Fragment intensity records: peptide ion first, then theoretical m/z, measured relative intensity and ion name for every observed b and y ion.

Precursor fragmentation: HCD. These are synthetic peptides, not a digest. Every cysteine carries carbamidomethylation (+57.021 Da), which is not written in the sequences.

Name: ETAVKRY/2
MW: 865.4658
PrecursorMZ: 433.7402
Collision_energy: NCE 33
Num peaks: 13
182.081 8 y1
231.098 6 b2
283.176 17 y4++
302.135 4 b3
318.695 29 y5++
338.182 23 y2
343.203 39 b6++
369.219 28 y6++
466.277 100 y3
565.346 68 y4
636.383 90 y5
685.399 7 b6
737.430 13 y6

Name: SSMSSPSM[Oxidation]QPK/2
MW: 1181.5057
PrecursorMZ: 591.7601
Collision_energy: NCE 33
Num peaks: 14
147.113 3 y1
175.071 23 b2
244.166 15 y2
306.112 9 b3
352.176 21 y6++
372.224 5 y3
393.144 5 b4
395.692 7 y7++
519.260 6 y4
606.292 11 y5
703.344 100 y6
790.376 45 y7
877.408 67 y8
1008.449 9 y9

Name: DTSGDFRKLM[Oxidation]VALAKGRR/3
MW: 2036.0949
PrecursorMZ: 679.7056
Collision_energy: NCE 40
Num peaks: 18
175.119 100 y1
194.624 2 y3++
217.082 24 b2
258.672 6 y4++
294.190 11 y5++
331.220 2 y2
350.732 12 y6++
361.135 2 b4
386.251 7 y7++
388.242 11 y3
435.785 6 y8++
476.162 2 b5
516.336 12 y4
587.374 21 y5
700.458 13 y6
771.495 8 y7
779.332 5 b7
907.427 6 b8

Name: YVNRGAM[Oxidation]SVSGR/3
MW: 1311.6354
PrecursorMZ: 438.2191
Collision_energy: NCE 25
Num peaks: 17
232.140 1 y2
263.139 7 b2
319.172 22 y3
326.658 1 y6++
331.174 1 b6++
390.687 1 y8++
404.692 3 b7++
418.241 7 y4
448.208 2 b8++
468.738 2 y9++
505.273 14 y5
525.759 100 y10++
575.293 38 y11++
652.308 2 y6
661.342 4 b6
808.377 2 b7
895.409 2 b8

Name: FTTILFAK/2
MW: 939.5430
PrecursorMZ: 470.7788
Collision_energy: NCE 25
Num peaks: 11
147.113 3 y1
218.150 4 y2
249.123 29 b2
346.721 2 y6++
350.171 1 b3
365.218 9 y3
397.245 1 y7++
478.302 17 y4
591.386 17 y5
692.434 100 y6
793.482 31 y7

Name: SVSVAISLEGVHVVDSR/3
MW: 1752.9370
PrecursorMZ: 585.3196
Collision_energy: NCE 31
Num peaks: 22
175.119 6 y1
187.108 79 b2
262.151 100 y2
274.140 25 b3
356.690 9 y6++
377.178 13 y3
434.735 10 y8++
476.246 20 y4
499.257 11 y9++
555.799 18 y10++
575.315 14 y5
599.315 49 y11++
655.857 39 y12++
691.375 45 y13++
712.374 35 y6
740.910 11 y14++
784.426 31 y15++
868.464 42 y8
997.506 38 y9
1110.590 12 y10
1197.622 39 y11
1310.706 6 y12